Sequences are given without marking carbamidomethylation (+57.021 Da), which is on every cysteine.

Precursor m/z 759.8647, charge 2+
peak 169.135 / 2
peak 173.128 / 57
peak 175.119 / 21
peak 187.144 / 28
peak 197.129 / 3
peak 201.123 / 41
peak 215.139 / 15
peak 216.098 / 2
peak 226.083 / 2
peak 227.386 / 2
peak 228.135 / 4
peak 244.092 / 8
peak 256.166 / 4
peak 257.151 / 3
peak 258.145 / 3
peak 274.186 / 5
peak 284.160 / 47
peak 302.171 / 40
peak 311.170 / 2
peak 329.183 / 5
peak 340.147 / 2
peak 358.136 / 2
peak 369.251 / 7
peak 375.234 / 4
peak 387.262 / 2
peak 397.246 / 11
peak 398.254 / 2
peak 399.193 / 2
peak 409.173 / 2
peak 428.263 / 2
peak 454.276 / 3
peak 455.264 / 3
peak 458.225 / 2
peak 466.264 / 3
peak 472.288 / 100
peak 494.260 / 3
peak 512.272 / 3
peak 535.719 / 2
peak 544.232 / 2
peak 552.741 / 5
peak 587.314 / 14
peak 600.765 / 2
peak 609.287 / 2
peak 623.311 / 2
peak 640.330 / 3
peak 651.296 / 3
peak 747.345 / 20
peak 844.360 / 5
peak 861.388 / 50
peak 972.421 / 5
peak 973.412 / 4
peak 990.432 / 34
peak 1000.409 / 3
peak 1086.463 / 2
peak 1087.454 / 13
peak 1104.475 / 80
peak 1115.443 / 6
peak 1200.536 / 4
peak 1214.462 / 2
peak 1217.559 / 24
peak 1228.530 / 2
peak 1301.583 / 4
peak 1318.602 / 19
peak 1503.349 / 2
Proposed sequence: SLTLNENCDPTVR, 0.99
Modified residues: only the fixed ones; Molecular formula: C61H103N19O24S; Precursor error: +0.3 ppm; Bond coverage: 11 of 12; Taxon: Escherichia coli; Observed mass: 1517.715 Da; Residues the ladder does not order: S1-L2
What each peak is: 472.288 = y4 | 1104.475 = y9 | 173.128 = a2 | 861.388 = y7 | 284.160 = b3-H2O | 201.123 = b2 | 302.171 = b3 | 990.432 = y8 | 187.144 = int. LT-CO | 1217.559 = y10 | 175.119 = y1 | 747.345 = y6 | 1318.602 = y11 | 215.139 = int. LT | 587.314 = y5 | 1087.454 = y9-NH3 | 397.246 = b4-H2O | 244.092 = int. NE | 844.360 = y7-NH3 | 329.183 = int. TLN | 972.421 = y8-H2O | 552.741 = y9^2+ | 274.186 = y2 | 375.234 = y3 | 1301.583 = y11-NH3 | 973.412 = y8-NH3 | 228.135 = int. LN | 1200.536 = y10-NH3 | 197.129 = int. LT-H2O | 454.276 = y4-H2O | 512.272 = b5-NH3 | 651.296 = y11-NH3^2+ | 455.264 = y4-NH3 | 640.330 = b6-H2O | 216.098 = int. NE-CO | 544.232 = y9-NH3^2+ | 458.225 = int. TLNE | 226.083 = int. NE-H2O | 358.136 = int. NEN | 1086.463 = y9-H2O | 600.765 = y10-NH3^2+ | 311.170 = int. TLN-H2O | 609.287 = y10^2+

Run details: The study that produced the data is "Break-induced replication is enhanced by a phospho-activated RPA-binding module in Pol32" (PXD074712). The study covers Escherichia coli and Saccharomyces cerevisiae. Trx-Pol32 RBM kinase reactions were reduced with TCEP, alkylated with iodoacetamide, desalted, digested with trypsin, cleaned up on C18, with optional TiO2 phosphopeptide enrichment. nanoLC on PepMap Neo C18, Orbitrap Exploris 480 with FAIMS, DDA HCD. Sample details: material: recombinant Trx-Pol32 RBM (aa 248-264) fusion protein expressed in E. coli; treatment: in vitro kinase reaction with TAP-tagged Cka2. Digestion was done with trypsin. The instrument in this experiment was Orbitrap Exploris 480; ions were fragmented by HCD.